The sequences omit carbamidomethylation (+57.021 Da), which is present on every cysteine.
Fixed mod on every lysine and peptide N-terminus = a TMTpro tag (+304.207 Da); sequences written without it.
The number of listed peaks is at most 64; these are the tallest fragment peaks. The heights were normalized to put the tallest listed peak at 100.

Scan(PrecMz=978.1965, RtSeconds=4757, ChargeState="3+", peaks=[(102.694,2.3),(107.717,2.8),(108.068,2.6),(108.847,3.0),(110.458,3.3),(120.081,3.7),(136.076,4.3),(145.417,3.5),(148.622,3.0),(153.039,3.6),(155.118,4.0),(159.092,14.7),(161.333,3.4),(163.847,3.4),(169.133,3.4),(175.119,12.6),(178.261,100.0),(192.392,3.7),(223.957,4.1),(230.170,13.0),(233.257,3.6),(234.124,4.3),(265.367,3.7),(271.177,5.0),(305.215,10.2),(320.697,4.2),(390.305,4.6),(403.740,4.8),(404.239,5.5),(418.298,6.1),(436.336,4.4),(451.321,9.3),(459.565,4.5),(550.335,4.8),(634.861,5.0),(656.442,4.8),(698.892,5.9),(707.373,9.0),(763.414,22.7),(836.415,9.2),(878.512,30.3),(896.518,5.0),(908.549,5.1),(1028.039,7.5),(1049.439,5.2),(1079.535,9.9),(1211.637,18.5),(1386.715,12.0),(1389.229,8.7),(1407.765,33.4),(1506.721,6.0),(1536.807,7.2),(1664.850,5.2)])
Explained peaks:
mz,ion
120.081,immonium F
136.076,immonium Y
175.119,y1
271.177,y2-NH3
305.215,whole tag
550.335,y4
634.861,b5++
698.892,b6++
707.373,b3
763.414,b7++
836.415,b4
878.512,y7
1028.039,b12++
1211.637,y10
1407.765,y12
1536.807,y13
1664.850,y14
Likeliest peptide: ECLEKQEPVFADTNLYVLR
Confidence: secure
Mods: only the fixed ones | Explained intensity: 40% | Backbone bonds with an ion: 9 of 18 | Source protein: Histone-lysine N-methyltransferase Smyd1 (Smyd1, P97443) | Protein positions: 334-352 | Protein's organism: Mus musculus | Precursor neutral mass: 2931.568 Da | Order not fixed by the main ion series: E1-L3, P8-V9, F10-D12, T13-L15, Y16-L18

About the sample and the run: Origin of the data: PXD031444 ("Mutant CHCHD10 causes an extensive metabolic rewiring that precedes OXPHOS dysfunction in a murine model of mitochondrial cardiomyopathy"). Derived from Mus musculus. Heart tissue was minced, homogenized and lysed in 9 M urea, 50 mM Tris pH 8 with phosphatase and protease inhibitors. LC-MS/MS was run on an Orbitrap Fusion Lumos. The sample: material: heart. The proteins were cleaved with trypsin. MS2 spectra: HCD, acquired on Orbitrap Fusion Lumos.